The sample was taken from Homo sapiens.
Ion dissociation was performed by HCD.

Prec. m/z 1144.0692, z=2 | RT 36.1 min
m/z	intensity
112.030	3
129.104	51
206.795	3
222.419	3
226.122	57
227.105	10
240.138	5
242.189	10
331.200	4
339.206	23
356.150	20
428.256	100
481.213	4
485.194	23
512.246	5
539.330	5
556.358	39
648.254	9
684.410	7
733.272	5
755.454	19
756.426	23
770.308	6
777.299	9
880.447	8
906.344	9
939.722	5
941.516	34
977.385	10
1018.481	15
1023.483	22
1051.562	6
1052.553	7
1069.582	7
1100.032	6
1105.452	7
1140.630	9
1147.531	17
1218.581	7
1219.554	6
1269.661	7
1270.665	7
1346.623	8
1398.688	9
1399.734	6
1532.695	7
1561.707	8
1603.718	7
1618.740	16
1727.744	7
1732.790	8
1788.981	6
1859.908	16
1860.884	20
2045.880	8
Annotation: 331.20 y3; 428.26 y4; 556.36 y5; 684.41 y6; 755.45 y7; 941.52 y9; 1069.58 y10; 1140.63 y11; 1269.66 y12; 1398.69 y13; 1023.48 y18^2; 242.19 b2; 1018.48 b8; 1147.53 b9; 1218.58 b10; 1346.62 b11; 1532.70 b13; 1603.72 b14; 1859.91 b16; 539.33 y5-NH3; 1051.56 y10-H2O; 1052.55 y10-NH3; 339.21 int PQL; 356.15 int PEE; 485.19 int PEEE; 777.30 int PEEEYE; 1270.67 y12 isotope
Peptide: LKPEEEYEEAQGEAQKPQLA, 99%
Formula: C99H155N25O37 | Calculated monoisotopic mass: 2286.1016 Da | Precursor error: +9.7 ppm | Explained intensity: 59% | Protein's organism: Homo sapiens